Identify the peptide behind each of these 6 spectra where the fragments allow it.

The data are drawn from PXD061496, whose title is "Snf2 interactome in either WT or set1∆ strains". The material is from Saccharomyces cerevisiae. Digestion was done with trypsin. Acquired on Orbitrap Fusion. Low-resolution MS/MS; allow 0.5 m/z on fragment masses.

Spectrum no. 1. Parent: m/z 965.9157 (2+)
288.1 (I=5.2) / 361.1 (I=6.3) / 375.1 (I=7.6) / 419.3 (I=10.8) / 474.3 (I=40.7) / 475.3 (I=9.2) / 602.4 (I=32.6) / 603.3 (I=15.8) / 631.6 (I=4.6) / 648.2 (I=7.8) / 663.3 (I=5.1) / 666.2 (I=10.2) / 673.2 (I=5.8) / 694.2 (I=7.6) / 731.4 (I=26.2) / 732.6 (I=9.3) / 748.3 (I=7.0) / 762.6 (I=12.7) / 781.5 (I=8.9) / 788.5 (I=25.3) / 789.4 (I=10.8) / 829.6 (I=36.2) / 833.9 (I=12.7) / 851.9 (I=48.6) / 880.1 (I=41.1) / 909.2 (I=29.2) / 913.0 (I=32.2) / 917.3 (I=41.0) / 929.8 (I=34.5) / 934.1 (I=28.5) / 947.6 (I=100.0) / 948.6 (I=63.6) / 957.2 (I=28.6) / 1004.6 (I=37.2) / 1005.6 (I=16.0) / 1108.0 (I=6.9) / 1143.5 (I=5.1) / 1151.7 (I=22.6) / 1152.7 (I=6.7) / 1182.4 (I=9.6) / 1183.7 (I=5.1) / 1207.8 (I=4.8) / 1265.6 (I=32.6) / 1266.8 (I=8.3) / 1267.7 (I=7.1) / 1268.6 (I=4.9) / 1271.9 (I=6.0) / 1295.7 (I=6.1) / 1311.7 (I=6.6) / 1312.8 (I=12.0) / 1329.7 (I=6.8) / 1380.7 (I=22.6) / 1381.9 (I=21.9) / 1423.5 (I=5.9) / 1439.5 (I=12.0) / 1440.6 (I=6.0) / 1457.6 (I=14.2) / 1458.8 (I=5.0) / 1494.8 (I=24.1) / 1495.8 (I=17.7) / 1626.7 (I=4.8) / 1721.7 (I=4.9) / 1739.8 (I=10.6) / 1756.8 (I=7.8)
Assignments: [(288.1, "y2 +LR"), (474.3, "y3 +W"), (602.4, "y4 +Q"), (731.4, "y5 +E"), (1004.6, "y7 +SE(cam)"), (1151.7, "y8 +M(ox)"), (1265.6, "y9 +N"), (1380.7, "y10 +D"), (1494.8, "y11 +N"), (829.6, "y12²⁺ +Y"), (880.1, "y13²⁺ +T"), (666.2, "b6"), (1329.7, "b11"), (1457.6, "b12 +Q"), (1756.8, "b14 +WL"), (419.3, "b4-H2O"), (648.2, "b6-H2O"), (1182.4, "b10-H2O"), (1311.7, "b11-H2O"), (1439.5, "b12-H2O"), (1626.7, "b13-NH3"), (1739.8, "b14-NH3"), (957.2, "precursor-H2O²⁺"), (475.3, "y3 iso1"), (603.3, "y4 iso1"), (732.6, "y5 iso1"), (1005.6, "y7 iso1"), (1152.7, "y8 iso1"), (1266.8, "y9 iso1"), (1381.9, "y10 iso1"), (1458.8, "b12 iso1"), (1495.8, "y11 iso1")]
Best hit: TATYNDNM(ox)SE(cam)EQWLR, tentative, 45%; alternatively TATYNDNM(ox)SEE(cam)QWLR, doubtful, 30%; alternatively something unlisted, doubtful, 25%
Positional isomers that this scan does not fully resolve.
Neutral mass: 1929.817 Da

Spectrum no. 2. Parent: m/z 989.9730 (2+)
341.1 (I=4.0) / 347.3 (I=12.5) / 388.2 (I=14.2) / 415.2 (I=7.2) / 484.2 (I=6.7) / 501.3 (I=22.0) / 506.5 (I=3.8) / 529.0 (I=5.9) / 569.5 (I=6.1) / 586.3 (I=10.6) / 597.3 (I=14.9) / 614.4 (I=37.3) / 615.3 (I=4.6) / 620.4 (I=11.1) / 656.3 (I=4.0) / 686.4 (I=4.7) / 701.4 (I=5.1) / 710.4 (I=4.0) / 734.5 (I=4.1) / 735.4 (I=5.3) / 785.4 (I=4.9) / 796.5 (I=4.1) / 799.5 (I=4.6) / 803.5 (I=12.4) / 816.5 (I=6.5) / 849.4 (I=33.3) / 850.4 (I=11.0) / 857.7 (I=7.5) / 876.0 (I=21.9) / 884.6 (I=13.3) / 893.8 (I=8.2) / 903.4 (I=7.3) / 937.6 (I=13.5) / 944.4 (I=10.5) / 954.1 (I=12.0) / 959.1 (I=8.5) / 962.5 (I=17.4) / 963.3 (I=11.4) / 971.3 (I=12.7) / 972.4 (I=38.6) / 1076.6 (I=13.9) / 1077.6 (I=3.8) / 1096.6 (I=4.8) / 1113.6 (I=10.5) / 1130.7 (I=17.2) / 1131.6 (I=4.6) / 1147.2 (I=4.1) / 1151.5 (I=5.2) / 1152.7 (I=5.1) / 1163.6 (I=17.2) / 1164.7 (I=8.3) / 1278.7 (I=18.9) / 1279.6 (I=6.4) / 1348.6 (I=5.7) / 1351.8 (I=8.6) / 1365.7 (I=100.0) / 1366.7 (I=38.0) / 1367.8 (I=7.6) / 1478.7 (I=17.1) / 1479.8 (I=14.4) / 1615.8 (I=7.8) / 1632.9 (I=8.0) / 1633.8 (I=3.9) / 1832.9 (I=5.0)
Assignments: [(347.3, "y3 +AEK"), (620.4, "y6 +SSV"), (735.4, "y7 +N(deam)"), (849.4, "y8 +N"), (962.5, "y9 +I"), (1076.6, "y10 +N"), (1163.6, "y11 +S"), (1278.7, "y12 +D"), (1365.7, "y13 +S"), (1478.7, "y14 +I"), (796.5, "y15²⁺ +L"), (388.2, "b3 +C(cam)LN"), (501.3, "b4 +L"), (614.4, "b5 +I"), (701.4, "b6 +S"), (816.5, "b7 +D"), (903.4, "b8 +S"), (1130.7, "b10 +NI"), (1632.9, "b15"), (1832.9, "b17 +AE"), (1348.6, "y13-NH3"), (484.2, "b4-NH3"), (597.3, "b5-NH3"), (799.5, "b7-NH3"), (1113.6, "b10-NH3"), (1615.8, "b15-NH3"), (586.3, "a5"), (615.3, "b5 iso1"), (850.4, "y8 iso1"), (963.3, "y9 iso1"), (1077.6, "y10 iso1"), (1131.6, "b10 iso1"), (1164.7, "y11 iso1"), (1279.6, "y12 iso1"), (1366.7, "y13 iso1"), (1479.8, "y14 iso1"), (1633.8, "b15 iso1")]
Best hit: C(cam)LNLISDSNINN(deam)SSVAEK, leaning, 65%; alternatively C(cam)LNLISDSNIN(deam)NSSVAEK, doubtful, 35%
Positional isomers that this scan does not fully resolve.
Neutral mass: 1977.931 Da

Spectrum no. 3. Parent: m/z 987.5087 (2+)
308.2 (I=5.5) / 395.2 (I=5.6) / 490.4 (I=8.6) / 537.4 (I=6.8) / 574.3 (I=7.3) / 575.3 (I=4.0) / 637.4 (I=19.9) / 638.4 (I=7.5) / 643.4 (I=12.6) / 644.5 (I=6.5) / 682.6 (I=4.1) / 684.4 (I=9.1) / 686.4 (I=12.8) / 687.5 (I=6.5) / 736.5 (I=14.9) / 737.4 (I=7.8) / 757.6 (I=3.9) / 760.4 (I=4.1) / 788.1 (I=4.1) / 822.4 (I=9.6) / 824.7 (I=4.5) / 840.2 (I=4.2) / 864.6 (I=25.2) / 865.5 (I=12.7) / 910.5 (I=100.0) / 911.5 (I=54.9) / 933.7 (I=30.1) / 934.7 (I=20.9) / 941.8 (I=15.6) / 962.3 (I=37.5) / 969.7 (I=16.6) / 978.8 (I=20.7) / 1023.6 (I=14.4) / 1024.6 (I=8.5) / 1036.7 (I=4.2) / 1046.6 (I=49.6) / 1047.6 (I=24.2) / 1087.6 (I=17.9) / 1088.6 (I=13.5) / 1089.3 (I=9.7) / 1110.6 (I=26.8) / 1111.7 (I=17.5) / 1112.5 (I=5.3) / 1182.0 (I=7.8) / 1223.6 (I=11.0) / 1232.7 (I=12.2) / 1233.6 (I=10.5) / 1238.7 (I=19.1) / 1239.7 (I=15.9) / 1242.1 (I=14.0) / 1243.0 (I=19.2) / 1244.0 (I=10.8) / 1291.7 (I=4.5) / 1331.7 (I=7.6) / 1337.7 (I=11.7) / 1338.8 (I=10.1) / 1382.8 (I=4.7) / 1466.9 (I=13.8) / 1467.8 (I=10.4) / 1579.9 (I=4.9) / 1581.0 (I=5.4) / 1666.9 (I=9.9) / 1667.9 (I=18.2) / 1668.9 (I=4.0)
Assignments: [(537.4, "y4"), (684.4, "y5 +F"), (910.5, "y7 +PE"), (1023.6, "y8 +L"), (1110.6, "y9 +S"), (1238.7, "y10 +Q"), (1337.7, "y11 +V"), (1466.9, "y12 +E"), (1579.9, "y13 +I"), (1666.9, "y14 +S"), (308.2, "b2 +(cam)-IH"), (395.2, "b3 +S"), (637.4, "b5 +IE"), (736.5, "b6 +V"), (864.6, "b7 +Q"), (490.4, "b4-H2O"), (1046.6, "b9-H2O"), (1667.9, "b14-H2O"), (1036.7, "a9"), (978.8, "precursor-H2O²⁺"), (638.4, "b5 iso1"), (737.4, "b6 iso1"), (865.5, "b7 iso1"), (911.5, "y7 iso1"), (1024.6, "y8 iso1"), (1111.7, "y9 iso1"), (1239.7, "y10 iso1"), (1338.8, "y11 iso1"), (1467.8, "y12 iso1"), (1581.0, "y13 iso1")]
Best hit: (cam)-IHSIEVQSLPEFFTNR, tentative, 45%; alternatively IH(cam)SIEVQSLPEFFTNR, doubtful, 25%; alternatively something unlisted, doubtful, 30%
Positional isomers that this scan does not fully resolve.
Neutral mass: 1973.003 Da

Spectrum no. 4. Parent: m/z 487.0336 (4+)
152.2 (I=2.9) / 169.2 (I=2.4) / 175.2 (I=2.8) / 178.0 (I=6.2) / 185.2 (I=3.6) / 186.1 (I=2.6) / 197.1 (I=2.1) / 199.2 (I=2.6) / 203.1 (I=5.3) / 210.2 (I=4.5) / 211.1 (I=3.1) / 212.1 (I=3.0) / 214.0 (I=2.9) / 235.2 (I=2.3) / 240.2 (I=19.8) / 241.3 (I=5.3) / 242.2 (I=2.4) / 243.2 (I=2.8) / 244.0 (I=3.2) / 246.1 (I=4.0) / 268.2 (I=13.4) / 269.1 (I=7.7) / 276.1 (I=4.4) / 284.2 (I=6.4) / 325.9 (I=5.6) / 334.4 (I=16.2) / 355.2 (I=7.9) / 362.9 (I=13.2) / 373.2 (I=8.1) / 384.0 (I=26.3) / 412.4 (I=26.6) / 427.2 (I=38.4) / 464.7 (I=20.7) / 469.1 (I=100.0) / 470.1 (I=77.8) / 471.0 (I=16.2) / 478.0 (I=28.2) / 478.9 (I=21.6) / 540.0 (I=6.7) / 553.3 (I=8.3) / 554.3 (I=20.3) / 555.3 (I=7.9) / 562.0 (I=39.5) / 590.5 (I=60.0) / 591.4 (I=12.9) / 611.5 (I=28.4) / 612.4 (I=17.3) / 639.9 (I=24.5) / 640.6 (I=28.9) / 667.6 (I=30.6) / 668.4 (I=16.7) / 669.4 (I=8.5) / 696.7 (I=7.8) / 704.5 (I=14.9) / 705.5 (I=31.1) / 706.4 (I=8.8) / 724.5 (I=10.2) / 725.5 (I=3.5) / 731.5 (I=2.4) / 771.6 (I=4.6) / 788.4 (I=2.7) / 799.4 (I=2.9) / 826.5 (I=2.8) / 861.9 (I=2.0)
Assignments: no assignments
Best hit: unidentified
Neutral mass: 1944.105 Da

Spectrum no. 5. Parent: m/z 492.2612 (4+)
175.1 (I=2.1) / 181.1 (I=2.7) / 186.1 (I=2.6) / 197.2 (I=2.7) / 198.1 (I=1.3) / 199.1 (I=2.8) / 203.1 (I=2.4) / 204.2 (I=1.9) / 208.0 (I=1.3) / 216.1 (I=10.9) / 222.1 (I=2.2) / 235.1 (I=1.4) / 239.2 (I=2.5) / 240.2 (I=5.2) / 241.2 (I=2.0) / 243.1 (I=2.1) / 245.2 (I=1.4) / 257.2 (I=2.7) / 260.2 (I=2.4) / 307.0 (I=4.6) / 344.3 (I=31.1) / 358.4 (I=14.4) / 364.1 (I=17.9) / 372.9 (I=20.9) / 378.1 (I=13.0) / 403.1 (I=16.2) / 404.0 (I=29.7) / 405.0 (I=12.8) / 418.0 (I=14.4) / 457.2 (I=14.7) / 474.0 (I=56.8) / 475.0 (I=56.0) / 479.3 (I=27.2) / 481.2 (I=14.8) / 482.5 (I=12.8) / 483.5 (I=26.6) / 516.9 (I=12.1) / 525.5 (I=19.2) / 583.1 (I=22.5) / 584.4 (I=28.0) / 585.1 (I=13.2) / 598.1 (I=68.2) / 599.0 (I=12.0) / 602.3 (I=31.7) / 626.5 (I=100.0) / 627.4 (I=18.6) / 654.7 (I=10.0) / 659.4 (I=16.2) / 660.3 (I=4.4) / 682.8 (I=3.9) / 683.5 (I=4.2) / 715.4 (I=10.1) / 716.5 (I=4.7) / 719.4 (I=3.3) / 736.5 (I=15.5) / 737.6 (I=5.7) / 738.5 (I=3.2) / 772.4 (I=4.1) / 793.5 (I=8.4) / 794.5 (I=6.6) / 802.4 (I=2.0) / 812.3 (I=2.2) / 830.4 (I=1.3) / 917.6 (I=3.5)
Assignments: [(260.2, "y2 +IK"), (793.5, "y6"), (525.5, "y8²⁺ +QK"), (626.5, "y10²⁺ +SD"), (418.0, "y10³⁺"), (216.1, "b2 +SQ"), (344.3, "b3 +K"), (602.3, "b5 +EE"), (715.4, "b6 +I"), (358.4, "b6²⁺"), (802.4, "b7 +S"), (917.6, "b8 +D"), (243.1, "y2-NH3"), (199.1, "b2-NH3"), (583.1, "y9²⁺ or y4"), (584.4, "b5-H2O or y14³⁺"), (716.5, "b6 iso1")]
Best hit: SQKEEISDQKPIEH(cam)IK, doubtful, 25%; alternatively SQKEEISDQKPIE(cam)HIK, doubtful, 20%; alternatively SQKEEISDQK(cam)PIEHIK, doubtful, 15%; alternatively SQKEEISD(cam)QKPIEHIK, doubtful, 10%; alternatively something unlisted, doubtful, 30%
Positional isomers that this scan does not fully resolve.
Neutral mass: 1965.016 Da

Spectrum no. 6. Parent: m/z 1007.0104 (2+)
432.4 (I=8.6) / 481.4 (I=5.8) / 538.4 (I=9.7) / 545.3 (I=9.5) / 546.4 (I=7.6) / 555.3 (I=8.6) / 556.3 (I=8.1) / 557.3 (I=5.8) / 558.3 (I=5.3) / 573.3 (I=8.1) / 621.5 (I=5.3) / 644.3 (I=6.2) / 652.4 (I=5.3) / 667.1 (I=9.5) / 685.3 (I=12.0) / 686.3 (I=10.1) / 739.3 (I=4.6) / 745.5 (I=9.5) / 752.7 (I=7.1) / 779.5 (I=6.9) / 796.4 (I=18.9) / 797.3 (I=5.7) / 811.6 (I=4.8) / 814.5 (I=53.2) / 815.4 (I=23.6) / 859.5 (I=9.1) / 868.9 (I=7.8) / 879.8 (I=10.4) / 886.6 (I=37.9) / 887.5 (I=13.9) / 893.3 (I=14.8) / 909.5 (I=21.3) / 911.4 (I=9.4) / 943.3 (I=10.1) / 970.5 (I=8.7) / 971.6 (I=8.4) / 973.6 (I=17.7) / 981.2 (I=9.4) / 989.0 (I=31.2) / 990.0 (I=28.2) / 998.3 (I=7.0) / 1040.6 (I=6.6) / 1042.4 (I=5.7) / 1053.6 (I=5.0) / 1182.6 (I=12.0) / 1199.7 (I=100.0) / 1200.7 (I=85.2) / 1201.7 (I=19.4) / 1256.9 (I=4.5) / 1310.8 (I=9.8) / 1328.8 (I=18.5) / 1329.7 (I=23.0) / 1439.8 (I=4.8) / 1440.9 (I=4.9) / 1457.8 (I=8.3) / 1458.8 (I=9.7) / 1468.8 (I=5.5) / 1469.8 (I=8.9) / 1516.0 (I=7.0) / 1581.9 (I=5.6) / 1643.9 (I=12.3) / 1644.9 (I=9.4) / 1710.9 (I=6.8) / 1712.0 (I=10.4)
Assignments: [(432.4, "y4"), (545.3, "y5 +I"), (745.5, "y7 +TV"), (859.5, "y8 +N"), (973.6, "y9 +N"), (1199.7, "y11 +PE"), (1328.8, "y12 +E"), (1457.8, "y13 +E"), (1643.9, "y14 +E(cam)"), (886.6, "y15²⁺ +K"), (814.5, "b6"), (911.4, "b7 +P"), (1040.6, "b8 +E"), (1468.8, "b12"), (1581.9, "b13 +I"), (1710.9, "b14 +E"), (1182.6, "y11-NH3"), (1310.8, "y12-H2O"), (1439.8, "y13-H2O"), (538.4, "b4-H2O"), (796.4, "b6-H2O"), (685.3, "b5 or b11²⁺"), (998.3, "precursor-H2O²⁺"), (815.4, "b6 iso1"), (1200.7, "y11 iso1"), (1644.9, "y14 iso1")]
Best hit: IQKE(cam)EEPENNTVIEGVK, leaning, 70%; alternatively something unlisted, doubtful, 30%
Neutral mass: 2012.006 Da